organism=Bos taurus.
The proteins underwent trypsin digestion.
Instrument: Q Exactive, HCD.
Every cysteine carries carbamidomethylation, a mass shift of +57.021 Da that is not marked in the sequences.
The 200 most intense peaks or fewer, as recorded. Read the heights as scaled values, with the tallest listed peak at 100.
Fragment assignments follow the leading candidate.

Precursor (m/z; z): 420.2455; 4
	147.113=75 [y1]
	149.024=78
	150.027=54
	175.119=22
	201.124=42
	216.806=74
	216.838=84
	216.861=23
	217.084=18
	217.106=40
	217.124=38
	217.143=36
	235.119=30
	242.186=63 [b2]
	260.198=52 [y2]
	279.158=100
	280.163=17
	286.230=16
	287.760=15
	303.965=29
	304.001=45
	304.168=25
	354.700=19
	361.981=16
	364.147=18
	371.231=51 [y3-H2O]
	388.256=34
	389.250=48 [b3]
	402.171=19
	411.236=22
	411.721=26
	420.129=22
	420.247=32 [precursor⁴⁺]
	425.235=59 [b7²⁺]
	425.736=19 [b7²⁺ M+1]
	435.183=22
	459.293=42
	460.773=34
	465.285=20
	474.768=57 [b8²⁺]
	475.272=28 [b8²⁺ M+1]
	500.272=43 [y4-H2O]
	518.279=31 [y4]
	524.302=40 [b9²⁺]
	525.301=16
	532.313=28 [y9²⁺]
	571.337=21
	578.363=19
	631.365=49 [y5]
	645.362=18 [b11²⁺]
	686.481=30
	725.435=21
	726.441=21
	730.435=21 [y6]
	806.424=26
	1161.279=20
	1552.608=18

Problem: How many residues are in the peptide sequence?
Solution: Its length is 14 residues.

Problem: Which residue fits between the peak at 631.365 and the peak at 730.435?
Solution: The gap equals 99.070 and corresponds to valine (V), which has a residue mass of 99.068.

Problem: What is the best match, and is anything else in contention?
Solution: {"LKFPEPHVVLEELK": "secure"}

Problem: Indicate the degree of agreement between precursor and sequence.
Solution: Theoretical m/z 420.2448; mass error +1.6 ppm.